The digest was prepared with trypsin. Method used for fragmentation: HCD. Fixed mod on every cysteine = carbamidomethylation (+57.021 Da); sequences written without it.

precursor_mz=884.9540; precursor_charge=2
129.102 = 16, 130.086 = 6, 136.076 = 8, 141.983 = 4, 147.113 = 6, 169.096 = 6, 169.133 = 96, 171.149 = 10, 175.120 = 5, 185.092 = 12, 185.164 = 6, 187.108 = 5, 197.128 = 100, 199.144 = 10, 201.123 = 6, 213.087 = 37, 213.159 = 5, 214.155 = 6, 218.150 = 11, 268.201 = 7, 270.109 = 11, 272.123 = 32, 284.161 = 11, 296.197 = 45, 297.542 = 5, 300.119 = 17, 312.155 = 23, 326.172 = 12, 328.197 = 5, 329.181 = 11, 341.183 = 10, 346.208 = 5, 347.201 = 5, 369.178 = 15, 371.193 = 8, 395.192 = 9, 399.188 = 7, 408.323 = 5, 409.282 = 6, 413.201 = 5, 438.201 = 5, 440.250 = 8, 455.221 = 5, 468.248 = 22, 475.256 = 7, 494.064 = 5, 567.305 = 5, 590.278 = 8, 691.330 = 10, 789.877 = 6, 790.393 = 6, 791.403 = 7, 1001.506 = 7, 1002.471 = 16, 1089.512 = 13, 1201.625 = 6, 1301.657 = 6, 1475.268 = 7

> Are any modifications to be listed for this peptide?
Yes, specifically deamidation on N13.

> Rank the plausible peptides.
VGDPVVISPDVTN(deam)EQAK (confidence 0.98)

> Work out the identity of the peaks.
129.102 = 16 [a2], 130.086 = 6 [y1-NH3], 136.076 = 8 [?], 141.983 = 4 [?], 147.113 = 6 [y1], 169.096 = 6 [?], 169.133 = 96 [?], 171.149 = 10 [?], 175.120 = 5 [?], 185.092 = 12 [?], 185.164 = 6 [?], 187.108 = 5 [?], 197.128 = 100 [?], 199.144 = 10 [?], 201.123 = 6 [y2-NH3], 213.087 = 37 [?], 213.159 = 5 [?], 214.155 = 6 [?], 218.150 = 11 [y2], 268.201 = 7 [?], 270.109 = 11 [internal GDP], 272.123 = 32 [b3], 284.161 = 11 [?], 296.197 = 45 [internal PVV], 297.542 = 5 [?], 300.119 = 17 [internal SPD], 312.155 = 23 [internal DPV], 326.172 = 12 [?], 328.197 = 5 [y3-H2O], 329.181 = 11 [y3-NH3], 341.183 = 10 [a4], 346.208 = 5 [y3], 347.201 = 5 [?], 369.178 = 15 [b4], 371.193 = 8 [?], 395.192 = 9 [?], 399.188 = 7 [internal SPDV], 408.323 = 5 [?], 409.282 = 6 [internal PVVI], 413.201 = 5 [internal ISPD], 438.201 = 5 [?], 440.250 = 8 [a5], 455.221 = 5 [?], 468.248 = 22 [b5], 475.256 = 7 [y4], 494.064 = 5 [?], 567.305 = 5 [b6], 590.278 = 8 [y5], 691.330 = 10 [y6], 789.877 = 6 [?], 790.393 = 6 [y7], 791.403 = 7 [?], 1001.506 = 7 [?], 1002.471 = 16 [y9], 1089.512 = 13 [y10], 1201.625 = 6 [?], 1301.657 = 6 [y12], 1475.268 = 7 [?]

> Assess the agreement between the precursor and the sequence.
The calculated value is m/z 884.9518, and the resulting error is +2.5 ppm.

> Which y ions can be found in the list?
y1, y2, y3, y4, y5, y6, y7, y9, y10 and y12.